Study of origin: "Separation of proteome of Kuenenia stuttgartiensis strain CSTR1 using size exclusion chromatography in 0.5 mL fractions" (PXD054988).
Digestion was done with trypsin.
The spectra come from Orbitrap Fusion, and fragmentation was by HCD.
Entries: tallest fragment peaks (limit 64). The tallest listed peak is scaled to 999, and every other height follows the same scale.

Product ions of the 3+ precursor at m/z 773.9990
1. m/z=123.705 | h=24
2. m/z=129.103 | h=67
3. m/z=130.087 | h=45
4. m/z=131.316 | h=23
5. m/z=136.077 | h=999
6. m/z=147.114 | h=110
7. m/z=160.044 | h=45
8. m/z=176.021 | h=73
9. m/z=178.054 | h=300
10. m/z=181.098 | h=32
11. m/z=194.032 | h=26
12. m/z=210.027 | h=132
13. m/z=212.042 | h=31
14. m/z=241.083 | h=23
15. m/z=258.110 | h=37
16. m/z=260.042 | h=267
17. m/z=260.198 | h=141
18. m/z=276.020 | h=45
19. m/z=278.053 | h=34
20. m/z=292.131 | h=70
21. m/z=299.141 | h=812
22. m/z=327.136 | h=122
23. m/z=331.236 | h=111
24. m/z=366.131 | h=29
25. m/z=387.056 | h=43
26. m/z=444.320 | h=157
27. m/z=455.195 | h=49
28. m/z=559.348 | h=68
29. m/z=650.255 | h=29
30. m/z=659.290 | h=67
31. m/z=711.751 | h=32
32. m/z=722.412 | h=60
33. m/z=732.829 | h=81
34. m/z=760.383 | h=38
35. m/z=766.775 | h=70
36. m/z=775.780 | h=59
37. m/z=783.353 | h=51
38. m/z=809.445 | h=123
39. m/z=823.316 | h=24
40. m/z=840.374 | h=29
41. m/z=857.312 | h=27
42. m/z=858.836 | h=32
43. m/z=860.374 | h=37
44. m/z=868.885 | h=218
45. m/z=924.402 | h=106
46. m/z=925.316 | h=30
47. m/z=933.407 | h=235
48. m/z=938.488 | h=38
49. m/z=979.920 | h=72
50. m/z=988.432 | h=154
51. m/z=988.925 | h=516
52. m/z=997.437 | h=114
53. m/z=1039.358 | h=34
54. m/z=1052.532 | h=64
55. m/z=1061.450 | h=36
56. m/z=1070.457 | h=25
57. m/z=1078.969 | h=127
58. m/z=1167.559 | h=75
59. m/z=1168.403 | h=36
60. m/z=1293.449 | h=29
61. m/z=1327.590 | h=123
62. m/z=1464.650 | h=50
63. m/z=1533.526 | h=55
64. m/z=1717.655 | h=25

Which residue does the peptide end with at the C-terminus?
K, that is, lysine.

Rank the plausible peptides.
YYQEGNTHC(cam)DNESYDLALK
Estimated confidence: 0.99

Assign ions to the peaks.
129.103 y1-H2O+
130.087 y1-NH3+
136.077 imm Y
147.114 y1+
258.110 QE internal
260.198 y2+
292.131 YQ internal
299.141 a2+
327.136 b2+
331.236 y3+
366.131 SYD internal
444.320 y4+
455.195 b3+
559.348 y5+
722.412 y6+
732.829 y12++
783.353 y13++
809.445 y7+
840.374 y14++
860.374 y15-NH3++
868.885 y15++
924.402 y16-H2O++
933.407 y16++
938.488 y8+
988.432 y17-H2O++
988.925 y17-NH3++
997.437 y17++
1052.532 y9+
1070.457 y18-NH3++
1078.969 y18++
1167.559 y10+
1327.590 y11+
1464.650 y12+